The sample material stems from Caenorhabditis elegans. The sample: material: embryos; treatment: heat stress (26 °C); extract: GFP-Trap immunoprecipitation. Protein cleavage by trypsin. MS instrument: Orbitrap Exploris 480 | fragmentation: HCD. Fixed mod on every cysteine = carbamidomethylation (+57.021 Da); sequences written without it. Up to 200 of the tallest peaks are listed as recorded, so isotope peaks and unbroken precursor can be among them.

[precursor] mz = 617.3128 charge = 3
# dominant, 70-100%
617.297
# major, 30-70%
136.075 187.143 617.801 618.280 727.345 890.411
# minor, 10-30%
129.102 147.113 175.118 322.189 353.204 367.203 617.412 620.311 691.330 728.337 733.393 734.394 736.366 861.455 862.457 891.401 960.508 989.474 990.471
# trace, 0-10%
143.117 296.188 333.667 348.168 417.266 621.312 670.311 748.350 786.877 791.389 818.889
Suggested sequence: LAHPSNLQVYGMTQYK
Probability correct: 0.99
Formula: C83H128N22O24S
Mass error: -1.4 ppm
Matched intensity: 46%
Backbone bonds with an ion: 8 of 15
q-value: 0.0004
Protein: 2,3-bisphosphoglycerate-independent phosphoglycerate mutase (ipgm-1, G5EFZ1)
Location: 307-322
Observed mass: 1848.917 Da
Assignments:
147.113 → y1+
670.311 → y5+
727.345 → y6+
890.411 → y7+
989.474 → y8+
322.189 → b3+
620.311 → b6+
733.393 → b7+
367.203 → b7++
861.455 → b8+
960.508 → b9+
129.102 → y1-H2O+
136.075 → imm(Y)
621.312 → b6+ M+1
734.394 → b7+ M+1
862.457 → b8+ M+1
990.471 → y8+ M+1